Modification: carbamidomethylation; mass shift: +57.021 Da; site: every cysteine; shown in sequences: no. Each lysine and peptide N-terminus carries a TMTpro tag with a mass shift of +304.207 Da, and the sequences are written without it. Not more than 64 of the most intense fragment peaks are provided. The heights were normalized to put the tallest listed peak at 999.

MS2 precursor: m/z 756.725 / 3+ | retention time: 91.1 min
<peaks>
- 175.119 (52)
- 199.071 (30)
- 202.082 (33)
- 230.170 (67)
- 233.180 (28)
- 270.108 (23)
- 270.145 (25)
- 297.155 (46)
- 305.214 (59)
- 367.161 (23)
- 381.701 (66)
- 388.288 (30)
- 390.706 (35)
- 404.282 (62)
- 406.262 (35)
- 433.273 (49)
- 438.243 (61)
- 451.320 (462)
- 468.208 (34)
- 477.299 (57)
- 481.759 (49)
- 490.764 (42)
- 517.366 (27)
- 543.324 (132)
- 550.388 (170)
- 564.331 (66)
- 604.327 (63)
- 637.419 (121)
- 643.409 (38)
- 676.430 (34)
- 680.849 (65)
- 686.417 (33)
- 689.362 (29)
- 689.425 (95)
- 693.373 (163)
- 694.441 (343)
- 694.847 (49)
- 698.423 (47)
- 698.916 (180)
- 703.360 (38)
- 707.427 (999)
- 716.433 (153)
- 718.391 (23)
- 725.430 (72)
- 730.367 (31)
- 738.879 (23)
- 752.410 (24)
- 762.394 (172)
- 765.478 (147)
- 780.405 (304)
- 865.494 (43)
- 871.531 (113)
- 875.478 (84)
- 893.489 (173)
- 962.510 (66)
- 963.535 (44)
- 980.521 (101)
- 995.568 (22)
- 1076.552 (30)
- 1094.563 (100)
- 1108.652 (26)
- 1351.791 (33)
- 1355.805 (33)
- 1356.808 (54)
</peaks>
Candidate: TASESISNLS[Phospho]EAGSVK - 0.99
Formula: C80[13C]14H161N20[15N]4O37P | Calculated mass: 2267.1543 Da | Matched intensity: 48% | Backbone bonds with an ion: 13 of 15 | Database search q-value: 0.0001 | Protein match: CAP-Gly domain-containing linker protein 1 (Clip1, Q922J3) | Protein's organism: Mus musculus | Order taken from the database: L9-E11
Labelled peaks:
mz,ion
202.082,int SN
305.214,whole tag
406.262,b1
451.320,y1
477.299,b2
550.388,y2
564.331,b3
637.419,y3
676.430,y4-18
693.373,b4
694.441,y4
752.410,a5
762.394,b5-18
765.478,y5
780.405,b5
865.494,a6
875.478,b6-18
893.489,b6
962.510,b7-18
963.535,y7-98
980.521,b7
1076.552,b8-18
1094.563,b8

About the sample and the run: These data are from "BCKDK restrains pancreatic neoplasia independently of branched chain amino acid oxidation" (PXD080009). The sample was obtained from Mus musculus. The digestion used trypsin. Setup: Orbitrap Fusion Lumos, HCD.